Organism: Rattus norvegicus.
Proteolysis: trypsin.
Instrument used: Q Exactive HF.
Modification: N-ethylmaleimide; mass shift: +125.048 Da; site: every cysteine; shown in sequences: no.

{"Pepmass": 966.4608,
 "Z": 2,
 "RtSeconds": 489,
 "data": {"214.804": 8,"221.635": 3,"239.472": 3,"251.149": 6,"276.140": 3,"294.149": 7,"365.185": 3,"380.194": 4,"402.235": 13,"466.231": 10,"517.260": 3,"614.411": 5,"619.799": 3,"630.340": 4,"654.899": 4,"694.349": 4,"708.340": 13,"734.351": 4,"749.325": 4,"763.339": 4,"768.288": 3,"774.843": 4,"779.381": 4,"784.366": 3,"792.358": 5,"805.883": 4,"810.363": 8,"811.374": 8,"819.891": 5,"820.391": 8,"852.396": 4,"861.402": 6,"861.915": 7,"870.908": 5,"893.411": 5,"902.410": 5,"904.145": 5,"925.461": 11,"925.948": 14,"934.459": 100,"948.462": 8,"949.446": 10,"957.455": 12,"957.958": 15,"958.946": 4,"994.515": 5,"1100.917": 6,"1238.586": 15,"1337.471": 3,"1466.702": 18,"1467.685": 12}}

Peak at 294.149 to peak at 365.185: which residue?
A gap of 71.036 fits alanine (A), residue mass 71.037.

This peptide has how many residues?
The peptide has 17 residues.

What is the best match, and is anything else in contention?
LHERGDASKEDIDTAM[+15.9949]K (confident)

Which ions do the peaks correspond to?
ion	m/z
y2	294.149
y3	365.185
y4	466.231
y6	694.349
b2	251.149
b3	380.194
b6	708.340
b7	779.381
b9	994.515
b11	1238.586
b11++	619.799
b13	1466.702
b14++	784.366
b15++	819.891
b16++	893.411
y2-H2O	276.140
y4-CH4SO	402.235
y5-CH4SO	517.260
y7-NH3	792.358
b15-NH3++	811.374
precursor-CH4SO++	934.459
precursor-H2O++	957.455
precursor-NH3++	957.958
b15++ isotope	820.391

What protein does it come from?
Hydroxyacyl-coenzyme A dehydrogenase, mitochondrial (Hadh, Q9WVK7), residues 233 to 249 (not unique: other genes encoding it, 1).

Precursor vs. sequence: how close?
Using the theoretical m/z of 966.4600, one obtains an error of +0.8 ppm.